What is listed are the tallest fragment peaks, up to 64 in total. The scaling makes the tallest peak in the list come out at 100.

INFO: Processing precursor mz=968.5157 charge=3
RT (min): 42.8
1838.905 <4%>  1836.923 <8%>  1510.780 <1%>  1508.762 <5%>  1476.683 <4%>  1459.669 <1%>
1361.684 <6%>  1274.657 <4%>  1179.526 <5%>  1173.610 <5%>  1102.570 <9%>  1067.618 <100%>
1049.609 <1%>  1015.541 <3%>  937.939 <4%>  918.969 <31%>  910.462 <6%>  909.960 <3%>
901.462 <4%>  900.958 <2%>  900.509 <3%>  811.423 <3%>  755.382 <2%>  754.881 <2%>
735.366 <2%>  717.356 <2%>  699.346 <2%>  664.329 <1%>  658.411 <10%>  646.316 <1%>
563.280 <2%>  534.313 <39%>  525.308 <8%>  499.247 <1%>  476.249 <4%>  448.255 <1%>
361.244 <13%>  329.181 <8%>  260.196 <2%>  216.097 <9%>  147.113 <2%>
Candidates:
1. (carb)-RNTVVPTKKSQIFSTASDNQPTVTIK 90%
PTMs: carbamylation on the N-terminus; Formula: C125H211N37O42; Monoisotopic mass: 2902.5512 Da; Precursor error: -8.9 ppm; Explained intensity: 88%; Neutral mass: 2902.525 Da
Labelled peaks:
1838.905 <4%> [?]  1836.923 <8%> [y17]  1510.780 <1%> [?]  1508.762 <5%> [y14]  1476.683 <4%> [?]  1459.669 <1%> [?]
1361.684 <6%> [y13]  1274.657 <4%> [y12]  1179.526 <5%> [?]  1173.610 <5%> [y11]  1102.570 <9%> [y10]  1067.618 <100%> [b9]
1049.609 <1%> [b9-H2O]  1015.541 <3%> [y9]  937.939 <4%> [?]  918.969 <31%> [y17++]  910.462 <6%> [y17-NH3++]  909.960 <3%> [y17-H2O++]
901.462 <4%> [?]  900.958 <2%> [?]  900.509 <3%> [y8]  811.423 <3%> [y15++]  755.382 <2%> [y14++ 13C]  754.881 <2%> [y14++]
735.366 <2%> [?]  717.356 <2%> [?]  699.346 <2%> [?]  664.329 <1%> [?]  658.411 <10%> [y6]  646.316 <1%> [?]
563.280 <2%> [?]  534.313 <39%> [b9++]  525.308 <8%> [b9-H2O++]  499.247 <1%> [?]  476.249 <4%> [int(SQIF)]  448.255 <1%> [?]
361.244 <13%> [y3]  329.181 <8%> [int(SQI)]  260.196 <2%> [y2]  216.097 <9%> [int(NT)]  147.113 <2%> [y1]

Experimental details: Sampled organism(s): Homo sapiens. Fragmentation method: HCD.